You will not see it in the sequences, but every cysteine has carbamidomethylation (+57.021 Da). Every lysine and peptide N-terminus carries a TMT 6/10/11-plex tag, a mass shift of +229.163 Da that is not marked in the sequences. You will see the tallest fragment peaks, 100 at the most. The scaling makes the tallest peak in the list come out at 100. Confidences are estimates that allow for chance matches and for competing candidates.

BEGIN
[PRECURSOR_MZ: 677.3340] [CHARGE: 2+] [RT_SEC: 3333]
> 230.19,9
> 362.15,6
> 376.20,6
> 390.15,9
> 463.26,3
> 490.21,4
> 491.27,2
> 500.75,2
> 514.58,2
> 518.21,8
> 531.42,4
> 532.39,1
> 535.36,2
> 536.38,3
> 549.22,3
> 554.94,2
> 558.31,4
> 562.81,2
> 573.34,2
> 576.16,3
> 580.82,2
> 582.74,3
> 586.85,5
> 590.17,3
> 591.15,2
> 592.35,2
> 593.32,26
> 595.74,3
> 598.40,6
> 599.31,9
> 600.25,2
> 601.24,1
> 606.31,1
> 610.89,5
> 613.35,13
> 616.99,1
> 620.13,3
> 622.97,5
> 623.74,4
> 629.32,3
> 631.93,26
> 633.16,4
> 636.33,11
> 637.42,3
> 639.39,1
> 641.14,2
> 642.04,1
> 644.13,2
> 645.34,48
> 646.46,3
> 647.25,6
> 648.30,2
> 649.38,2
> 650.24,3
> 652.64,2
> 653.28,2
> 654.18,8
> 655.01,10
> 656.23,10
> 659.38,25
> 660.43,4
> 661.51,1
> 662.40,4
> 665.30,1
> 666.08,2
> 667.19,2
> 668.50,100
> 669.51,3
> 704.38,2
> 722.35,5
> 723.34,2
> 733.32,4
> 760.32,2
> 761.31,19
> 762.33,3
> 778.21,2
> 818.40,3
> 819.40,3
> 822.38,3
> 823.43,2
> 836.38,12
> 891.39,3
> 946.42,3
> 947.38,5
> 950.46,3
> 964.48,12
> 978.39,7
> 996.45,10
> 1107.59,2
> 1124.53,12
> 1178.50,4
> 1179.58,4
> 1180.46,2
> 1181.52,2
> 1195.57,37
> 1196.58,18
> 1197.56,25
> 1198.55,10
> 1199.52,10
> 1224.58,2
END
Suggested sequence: CQNEGCK [very strong]
Molecular formula: C48[13C]8H94N14[15N]2O18S2 | Error: -3.5 ppm | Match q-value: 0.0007 | Species: Rattus norvegicus | Observed mass: 1352.653 Da | Termini: one end was not made by the enzyme | Order taken from the database: none
Annotation:
y1+ 376.20
y2+ 536.38
y3+ 593.32
y4+ 722.35
y5+ 836.38
y6+ 964.48
b1+ 390.15
b2+ 518.21
b4+ 761.31
b6+ 978.39
y4-H2O+ 704.38
y6-H2O+ 946.42
y6-NH3+ 947.38
a1+ 362.15
a2+ 490.21
a4+ 733.32
precursor-H2O++ 668.50
y4+ isotope 723.34
b4+ isotope 762.33

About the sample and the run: Sample origin: Rattus norvegicus. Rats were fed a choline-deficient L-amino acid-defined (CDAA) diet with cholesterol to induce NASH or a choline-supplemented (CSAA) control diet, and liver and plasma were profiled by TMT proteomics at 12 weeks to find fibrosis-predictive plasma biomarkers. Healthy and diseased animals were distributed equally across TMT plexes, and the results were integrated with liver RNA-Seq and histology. The sample: strain: Han Wistar (RjHan:WI); time: 12 weeks on diet; diet: CDAA and CSAA animals mixed in one TMT plex. The proteins had been digested by trypsin. MS2 spectra: CID, acquired on Orbitrap Fusion Lumos. The fragment scans are low resolution (about ±0.5 m/z).